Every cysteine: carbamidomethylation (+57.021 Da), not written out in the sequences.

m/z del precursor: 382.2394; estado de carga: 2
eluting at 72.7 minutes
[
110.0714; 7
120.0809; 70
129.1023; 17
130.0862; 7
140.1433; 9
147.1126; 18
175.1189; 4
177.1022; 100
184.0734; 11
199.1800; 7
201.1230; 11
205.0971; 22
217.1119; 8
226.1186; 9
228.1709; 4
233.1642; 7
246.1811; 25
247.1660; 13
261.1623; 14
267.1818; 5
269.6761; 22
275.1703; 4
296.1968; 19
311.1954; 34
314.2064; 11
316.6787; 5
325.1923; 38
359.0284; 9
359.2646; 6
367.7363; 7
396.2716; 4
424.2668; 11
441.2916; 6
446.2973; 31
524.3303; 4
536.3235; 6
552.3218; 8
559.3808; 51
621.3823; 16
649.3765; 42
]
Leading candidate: GFLSIVK, probability 0.99
Chemical formula: C37H62N8O9
Calculated mass: 762.4640 Da
Backbone bonds with an ion: 5 of 6
Source protein: Mitochondrial carrier protein (A0A0F7SNF4)
Location: 158-164
Precursor neutral mass: 762.464 Da
Order not shown by the fragments: G1-F2
Peak assignments:
- 177.10: a2
- 120.08: immonium F
- 559.38: y5
- 446.30: y4
- 246.18: y2
- 205.10: b2
- 296.20: int(LSI-H2O)
- 147.11: y1
- 129.10: y1-H2O
- 314.21: int(LSI)
- 201.12: int(LS)
- 130.09: y1-NH3
- 359.26: y3
- 228.17: y2-H2O

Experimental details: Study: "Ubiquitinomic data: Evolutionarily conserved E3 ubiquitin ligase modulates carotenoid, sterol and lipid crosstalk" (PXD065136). Derived from Phaffia rhodozyma. The proteins were cleaved with trypsin. The measurements used Q Exactive HF-X as the mass spectrometer and HCD for fragmentation.